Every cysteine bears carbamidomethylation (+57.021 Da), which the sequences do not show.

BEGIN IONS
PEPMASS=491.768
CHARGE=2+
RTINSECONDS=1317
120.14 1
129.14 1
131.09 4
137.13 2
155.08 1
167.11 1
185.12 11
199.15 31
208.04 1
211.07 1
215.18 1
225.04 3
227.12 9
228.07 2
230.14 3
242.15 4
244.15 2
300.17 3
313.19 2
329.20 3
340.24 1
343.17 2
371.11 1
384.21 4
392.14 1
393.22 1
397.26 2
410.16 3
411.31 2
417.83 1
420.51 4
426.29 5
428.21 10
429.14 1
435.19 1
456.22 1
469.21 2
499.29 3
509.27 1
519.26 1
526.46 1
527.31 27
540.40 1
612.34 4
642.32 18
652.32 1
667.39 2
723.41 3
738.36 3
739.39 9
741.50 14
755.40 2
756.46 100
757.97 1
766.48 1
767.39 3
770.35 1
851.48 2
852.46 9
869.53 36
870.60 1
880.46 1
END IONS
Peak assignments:
384.21	y4
499.29	y5 +D
612.34	y6 +L
741.50	y7 +E
869.53	y8 +Q
852.46	y8-17
426.29	y8-18(2+)
343.17	a3
642.32	a6
870.60	y8 M+1
Top candidate: LQELDAASK(+8)
How sure: 99%
Modifications: a heavy SILAC label on K9
Explained intensity: 26%
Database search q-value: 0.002

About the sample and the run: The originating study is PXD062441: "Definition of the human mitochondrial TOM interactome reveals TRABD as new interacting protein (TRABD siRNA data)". Source organism: Homo sapiens. Digestion of the proteins employed trypsin. Mass spectrometer: Orbitrap Ascend. Fragmentation method: HCD. Fragments were measured at unit resolution, so match them within 0.5 m/z.